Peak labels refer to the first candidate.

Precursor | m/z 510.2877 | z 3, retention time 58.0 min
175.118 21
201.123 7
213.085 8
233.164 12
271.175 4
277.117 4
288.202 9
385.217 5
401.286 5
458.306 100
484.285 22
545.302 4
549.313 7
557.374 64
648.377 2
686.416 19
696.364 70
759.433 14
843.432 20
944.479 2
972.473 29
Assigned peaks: {"175.118": "y1 +R", "288.202": "y2 +L", "401.286": "y3 +L", "458.306": "y4 +G", "557.374": "y5 +V", "686.416": "y6 +E", "385.217": "b3 +LRN[+0.9840]", "484.285": "b4 +V", "696.364": "b6 +PD", "843.432": "b7 +F", "972.473": "b8 +E", "271.175": "y2-NH3", "944.479": "a8", "213.085": "int PD", "277.117": "int FE"}
Best match: LRN[+0.9840]VPDFEVGLLR
Probability: 98%
Alternatives: none in contention
Modified residues: deamidation on N3 | Monoisotopic mass: 1527.8409 Da | Error: +0.2 ppm | Matched intensity: 89% | Cleavages seen: 9 of 12 | Residues the ladder does not order: L1-N3, P5-D6

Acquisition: Recorded for this sample: extract: SP3 protein extraction, tryptic peptides. Digestion enzyme: trypsin. Tandem mass spectra were obtained on Q Exactive.